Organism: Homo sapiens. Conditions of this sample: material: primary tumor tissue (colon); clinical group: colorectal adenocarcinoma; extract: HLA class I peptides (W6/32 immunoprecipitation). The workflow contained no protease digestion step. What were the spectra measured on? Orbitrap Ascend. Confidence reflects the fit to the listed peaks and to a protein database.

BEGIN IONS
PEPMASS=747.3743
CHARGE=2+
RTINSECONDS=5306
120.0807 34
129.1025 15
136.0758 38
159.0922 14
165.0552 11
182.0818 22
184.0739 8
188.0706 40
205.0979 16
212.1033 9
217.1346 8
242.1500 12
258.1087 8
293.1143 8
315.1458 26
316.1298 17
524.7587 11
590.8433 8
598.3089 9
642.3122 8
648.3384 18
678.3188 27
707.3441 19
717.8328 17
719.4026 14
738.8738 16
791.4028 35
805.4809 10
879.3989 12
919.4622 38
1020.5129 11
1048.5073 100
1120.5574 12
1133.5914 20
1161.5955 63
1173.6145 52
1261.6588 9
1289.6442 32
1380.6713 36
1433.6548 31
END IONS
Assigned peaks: 205.10 -> y1, 678.32 -> b5, 791.40 -> b6, 919.46 -> b7, 1048.51 -> b8, 524.76 -> b8(2+), 1161.60 -> b9, 1289.64 -> b10, 315.15 -> y2-18, 316.13 -> y2-17, 1020.51 -> a8, 1133.59 -> a9, 1261.66 -> a10, 738.87 -> p-17(2+), 242.15 -> IQ internal, 258.11 -> QE internal, 136.08 -> Imm-Y, 159.09 -> Imm-W
Best candidate: RTYQEIQELQW [very high]
Molecular formula: C67H100N18O21; Calculated mass: 1492.7310 Da; Mass error: +2.0 ppm